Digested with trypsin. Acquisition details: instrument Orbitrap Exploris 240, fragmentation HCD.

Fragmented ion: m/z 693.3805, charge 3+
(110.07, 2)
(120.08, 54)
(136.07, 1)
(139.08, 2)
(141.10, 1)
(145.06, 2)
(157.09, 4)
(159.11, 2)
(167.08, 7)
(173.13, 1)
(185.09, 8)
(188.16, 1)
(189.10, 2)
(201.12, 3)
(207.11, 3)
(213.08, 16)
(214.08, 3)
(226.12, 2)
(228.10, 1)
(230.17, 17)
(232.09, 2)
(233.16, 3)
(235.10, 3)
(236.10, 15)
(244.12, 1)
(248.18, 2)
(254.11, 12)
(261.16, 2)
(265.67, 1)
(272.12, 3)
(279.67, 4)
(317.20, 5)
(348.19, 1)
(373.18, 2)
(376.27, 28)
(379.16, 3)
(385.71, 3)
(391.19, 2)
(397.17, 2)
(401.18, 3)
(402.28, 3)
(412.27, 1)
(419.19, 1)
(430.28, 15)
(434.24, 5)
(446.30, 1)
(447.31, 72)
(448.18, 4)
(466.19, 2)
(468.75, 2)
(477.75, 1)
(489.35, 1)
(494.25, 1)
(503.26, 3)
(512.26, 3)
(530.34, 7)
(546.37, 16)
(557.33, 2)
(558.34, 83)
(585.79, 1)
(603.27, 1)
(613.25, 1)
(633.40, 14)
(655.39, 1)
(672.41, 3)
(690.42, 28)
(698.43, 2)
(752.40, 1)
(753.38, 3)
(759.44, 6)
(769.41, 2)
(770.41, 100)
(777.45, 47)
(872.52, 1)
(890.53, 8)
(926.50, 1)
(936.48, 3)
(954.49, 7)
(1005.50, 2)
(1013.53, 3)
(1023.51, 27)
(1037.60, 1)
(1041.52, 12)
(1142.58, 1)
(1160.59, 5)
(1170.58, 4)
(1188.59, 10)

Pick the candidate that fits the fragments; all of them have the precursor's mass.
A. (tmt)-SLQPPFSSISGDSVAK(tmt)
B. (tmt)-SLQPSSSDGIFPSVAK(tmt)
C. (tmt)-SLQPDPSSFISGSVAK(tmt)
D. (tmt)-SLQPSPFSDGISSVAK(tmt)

C, peptide (tmt)-SLQPDPSSFISGSVAK(tmt). The number of matched b and y ions is 8 for A, 8 for B, 16 for C and 10 for D.

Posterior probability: 99%
Peak assignments: imm F = 120.08, int. SG = 145.06, int. PS-CO = 157.09, int. PS-H2O = 167.08, int. IS-CO = 173.13, int. PS = 185.09, int. IS = 201.12, int. SF-CO = 207.11, int. PD = 213.08, int. SGS-H2O = 214.08, int. QP = 226.12, cleaved tag = 230.17, int. SGS = 232.09, int. FI-CO = 233.16, int. SF = 235.10, int. GSV = 244.12, int. PSS-H2O = 254.11, int. FI = 261.16, int. PSS = 272.12, b1 = 317.20, int. SFI = 348.19, y1 = 376.27, int. PDPS = 397.17, a2 = 402.28, b2-H2O = 412.27, int. PSSF = 419.19, b2 = 430.28, y2 = 447.31, a3 = 530.34, y3 = 546.37, b3 = 558.34, y4 = 633.40, b4 = 655.39, y5-H2O = 672.41, y5 = 690.42, b5-H2O = 752.40, b5-NH3 = 753.38, y6-H2O = 759.44, b5 = 770.41, y6 = 777.45, y7-H2O = 872.52, y7 = 890.53, a7 = 926.50, b7-H2O = 936.48, b7 = 954.49, a8 = 1013.53, b8-H2O = 1023.51, y8 = 1037.60, b8 = 1041.52, a9 = 1160.59, b9-H2O = 1170.58, b9 = 1188.59